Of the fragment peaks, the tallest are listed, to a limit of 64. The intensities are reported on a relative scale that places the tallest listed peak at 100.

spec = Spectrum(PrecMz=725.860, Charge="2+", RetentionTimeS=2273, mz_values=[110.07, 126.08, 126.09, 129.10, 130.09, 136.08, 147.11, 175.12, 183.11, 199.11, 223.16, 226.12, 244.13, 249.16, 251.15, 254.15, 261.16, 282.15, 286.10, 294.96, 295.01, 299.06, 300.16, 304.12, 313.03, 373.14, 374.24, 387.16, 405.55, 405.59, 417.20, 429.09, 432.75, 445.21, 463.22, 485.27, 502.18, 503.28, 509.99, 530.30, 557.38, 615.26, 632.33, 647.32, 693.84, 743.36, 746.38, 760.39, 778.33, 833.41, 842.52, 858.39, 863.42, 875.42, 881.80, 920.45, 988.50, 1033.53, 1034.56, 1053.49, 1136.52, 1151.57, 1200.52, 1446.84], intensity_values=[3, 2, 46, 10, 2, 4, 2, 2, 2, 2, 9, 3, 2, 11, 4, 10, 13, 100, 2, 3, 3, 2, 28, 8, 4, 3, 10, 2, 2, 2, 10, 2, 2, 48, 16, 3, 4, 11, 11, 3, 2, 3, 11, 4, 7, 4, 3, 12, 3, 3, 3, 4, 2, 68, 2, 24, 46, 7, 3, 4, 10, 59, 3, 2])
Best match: [Acetyl]-EKYIDQEELNK
Confidence: 0.65
Competing matches: EK[Acetyl]YIDQEELNK (0.30)
Too few site-determining ions to place the modification firmly.
Observed mass: 1449.705 Da
Peak annotations (best match): 147.11 is y1; 261.16 is y2; 374.24 is y3; 503.28 is y4; 632.33 is y5; 760.39 is y6; 875.42 is y7; 988.50 is y8; 1151.57 is y9; 300.16 is b2; 463.22 is b3; 129.10 is y1-H2O; 130.09 is y1-NH3; 244.13 is y2-NH3; 743.36 is y6-NH3; 858.39 is y7-NH3; 282.15 is b2-H2O; 445.21 is b3-H2O; 373.14 is int(DQE); 387.16 is int(QEE); 502.18 is int(DQEE); 136.08 is Imm-Y

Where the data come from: Sampled organism(s): Homo sapiens. Cleaved with trypsin. How were the ions fragmented? By HCD.